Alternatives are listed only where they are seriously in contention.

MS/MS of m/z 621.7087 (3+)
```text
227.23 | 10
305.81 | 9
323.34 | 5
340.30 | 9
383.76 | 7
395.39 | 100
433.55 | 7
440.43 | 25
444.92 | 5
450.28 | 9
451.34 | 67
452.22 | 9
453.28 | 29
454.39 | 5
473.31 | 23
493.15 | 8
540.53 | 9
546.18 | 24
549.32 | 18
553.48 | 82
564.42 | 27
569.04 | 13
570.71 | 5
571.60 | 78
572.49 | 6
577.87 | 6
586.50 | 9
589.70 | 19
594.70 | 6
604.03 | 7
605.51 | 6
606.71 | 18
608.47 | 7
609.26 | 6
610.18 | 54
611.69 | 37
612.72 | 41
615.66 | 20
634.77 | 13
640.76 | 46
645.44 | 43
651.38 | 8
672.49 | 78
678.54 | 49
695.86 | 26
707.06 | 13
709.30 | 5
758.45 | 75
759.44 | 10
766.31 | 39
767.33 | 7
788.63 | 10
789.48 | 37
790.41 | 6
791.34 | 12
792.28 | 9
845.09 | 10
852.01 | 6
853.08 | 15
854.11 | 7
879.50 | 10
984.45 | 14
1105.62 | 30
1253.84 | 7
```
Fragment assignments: 553.48 y(10)^2; 758.45 b(4); 610.18 y(5) or y(11)^2; 645.44 b(3); 766.31 y(7); 1105.62 y(10); 695.86 b(10)^2; 440.43 y(8)^2; 546.18 b(2); 473.31 y(4); 615.66 precursor-18^3; 549.32 b(7)^2; 984.45 b(6); 707.06 y(13)-18^2; 569.04 b(8)-18^2; 879.50 y(8); 759.44 b(4) isotope; 788.63 b(12)^2; 845.09 b(13)^2; 540.53 b(7)-18^2; 305.81 y(5)^2; 383.76 y(7)^2; 767.33 y(7) isotope; 1253.84 b(9); 577.87 b(8)^2; 709.30 y(6)
Best hit: [+304.2071]-QLVLPELGVHGQLR
Confidence in the match: firm
Modified residues: a TMTpro tag on the N-terminus
Mass error: -1.1 ppm
Bond coverage: 10 of 13
From protein: Adenylyltransferase and sulfurtransferase MOCS3 (MOCS3, O95396)
Location: 66-79
Species: Homo sapiens
Measured neutral mass: 1862.104 Da
Order not fixed by the main ion series: Q1-L2, P5-E6, G11-Q12

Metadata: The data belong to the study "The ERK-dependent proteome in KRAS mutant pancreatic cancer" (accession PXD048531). Material from Homo sapiens was analysed. Protease for the digest: trypsin. Instrument: Orbitrap Fusion Lumos, CID. Low-resolution MS/MS; allow 0.5 m/z on fragment masses.